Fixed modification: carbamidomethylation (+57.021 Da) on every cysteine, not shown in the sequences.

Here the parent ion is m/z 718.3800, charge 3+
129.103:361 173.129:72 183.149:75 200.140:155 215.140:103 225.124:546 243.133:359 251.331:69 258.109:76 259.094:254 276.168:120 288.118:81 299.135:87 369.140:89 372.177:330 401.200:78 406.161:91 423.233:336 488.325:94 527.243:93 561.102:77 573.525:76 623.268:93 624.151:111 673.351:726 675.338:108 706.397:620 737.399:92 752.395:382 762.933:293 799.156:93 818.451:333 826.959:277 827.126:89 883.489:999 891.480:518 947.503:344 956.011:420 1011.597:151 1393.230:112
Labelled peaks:
mz,ion
883.489,y8+
673.351,y6+
706.397,y13++
225.124,b2-H2O+
891.480,y16++
956.011,y17++
129.103,y1-H2O+
243.133,b2+
947.503,y17-NH3++
818.451,y15-NH3++
372.177,b3+
762.933,y14++
826.959,y15++
259.094,int EE
1011.597,y9+
675.338,b12-H2O++
215.140,a2+
527.243,int PSNID
299.135,int PSN
288.118,int GTE
401.200,int LGTE
258.109,int EQ
Top candidate: (+42.01)-SIEEQLGTEIKPIPSNIDK
Posterior probability: 90%
Mods: acetylation on the N-terminus | Molecular formula: C94H157N23O34 | Calculated monoisotopic mass: 2152.1263 Da | Precursor mass error: -3.8 ppm | Explained intensity: 76% | Species: Homo sapiens | Precursor neutral mass: 2152.118 Da | Stretches of unproven order: S1-I2, G7-I10, P12-I13, P14-K19

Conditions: The sample was prepared from Homo sapiens. Digestion enzyme: trypsin. Fragmentation was done with HCD.